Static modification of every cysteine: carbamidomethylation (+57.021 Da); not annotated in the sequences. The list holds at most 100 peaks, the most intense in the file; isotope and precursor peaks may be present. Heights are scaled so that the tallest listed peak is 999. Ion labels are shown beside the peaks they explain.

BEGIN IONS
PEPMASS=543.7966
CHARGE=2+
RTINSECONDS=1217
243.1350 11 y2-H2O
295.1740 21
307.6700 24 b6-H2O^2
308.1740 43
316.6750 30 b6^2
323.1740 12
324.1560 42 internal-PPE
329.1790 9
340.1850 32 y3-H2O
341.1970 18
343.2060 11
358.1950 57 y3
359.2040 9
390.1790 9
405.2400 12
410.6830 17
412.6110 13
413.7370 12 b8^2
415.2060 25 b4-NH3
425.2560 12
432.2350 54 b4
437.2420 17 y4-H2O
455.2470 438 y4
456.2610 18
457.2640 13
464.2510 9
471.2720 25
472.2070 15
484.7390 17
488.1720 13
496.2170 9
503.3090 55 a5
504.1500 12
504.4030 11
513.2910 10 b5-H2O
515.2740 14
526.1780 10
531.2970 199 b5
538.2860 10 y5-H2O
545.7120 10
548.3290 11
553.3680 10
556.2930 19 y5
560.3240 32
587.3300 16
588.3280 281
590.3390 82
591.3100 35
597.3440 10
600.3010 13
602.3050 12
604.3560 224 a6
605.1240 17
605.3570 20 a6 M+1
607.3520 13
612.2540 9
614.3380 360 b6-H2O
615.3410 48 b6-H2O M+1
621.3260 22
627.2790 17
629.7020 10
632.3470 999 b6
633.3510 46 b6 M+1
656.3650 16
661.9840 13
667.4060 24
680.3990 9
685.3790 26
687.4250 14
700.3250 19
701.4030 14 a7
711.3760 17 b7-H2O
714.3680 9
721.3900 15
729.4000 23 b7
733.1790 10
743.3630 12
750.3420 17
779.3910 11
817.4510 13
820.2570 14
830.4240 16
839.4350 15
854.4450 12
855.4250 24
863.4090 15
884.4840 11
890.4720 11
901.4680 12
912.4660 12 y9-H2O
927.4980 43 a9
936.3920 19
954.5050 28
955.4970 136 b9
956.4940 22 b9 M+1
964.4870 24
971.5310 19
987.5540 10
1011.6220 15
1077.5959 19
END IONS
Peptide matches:
  RGFAVTPPEL (99%)
Mods: none
Calculated monoisotopic mass: 1085.5869 Da
Mass error: -7.6 ppm
Intensity explained: 68%
Cleavages seen: 6 of 9

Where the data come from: The sample was digested using trypsin. Acquisition was done on timsTOF Pro.